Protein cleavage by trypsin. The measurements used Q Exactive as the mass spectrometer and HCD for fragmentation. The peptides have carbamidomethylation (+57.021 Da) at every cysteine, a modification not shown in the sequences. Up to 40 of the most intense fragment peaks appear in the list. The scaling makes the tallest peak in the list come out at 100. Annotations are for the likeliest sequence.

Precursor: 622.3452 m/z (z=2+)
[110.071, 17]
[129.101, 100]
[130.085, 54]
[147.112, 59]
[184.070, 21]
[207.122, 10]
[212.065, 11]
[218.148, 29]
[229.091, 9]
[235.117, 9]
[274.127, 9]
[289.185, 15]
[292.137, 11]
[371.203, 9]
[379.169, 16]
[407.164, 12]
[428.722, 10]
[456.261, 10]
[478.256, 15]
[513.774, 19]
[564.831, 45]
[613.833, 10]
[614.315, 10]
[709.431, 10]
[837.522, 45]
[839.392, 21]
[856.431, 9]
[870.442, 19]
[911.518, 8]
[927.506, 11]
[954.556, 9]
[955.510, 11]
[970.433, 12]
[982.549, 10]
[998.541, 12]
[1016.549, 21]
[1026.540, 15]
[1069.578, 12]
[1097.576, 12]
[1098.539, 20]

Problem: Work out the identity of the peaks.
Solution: imm(H) (110.071); y1-H2O (129.101); y1-NH3 (130.085); y1 (147.112); internal PH-CO (207.122); y2 (218.148); internal PH (235.117); y3 (289.185); internal GPH (292.137); a4 (379.169); b4 (407.164); b8²⁺ (428.722); b9²⁺ (478.256); b10²⁺ (513.774); y11²⁺ (564.831); parent-NH3²⁺ (613.833); y8 (837.522); b8 (856.431); a9 (927.506); b9 (955.510); a10 (998.541); b10 (1026.540); a11 (1069.578); b11 (1097.576)

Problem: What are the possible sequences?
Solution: DGPHPRPVVAAK
Probability correct: 99%

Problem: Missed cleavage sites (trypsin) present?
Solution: No missed cleavages.

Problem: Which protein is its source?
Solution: Uncharacterized protein (SCO1123, Q9EX03), residues 57 to 68.

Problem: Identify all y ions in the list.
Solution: y1, y2, y3, y8 and y11.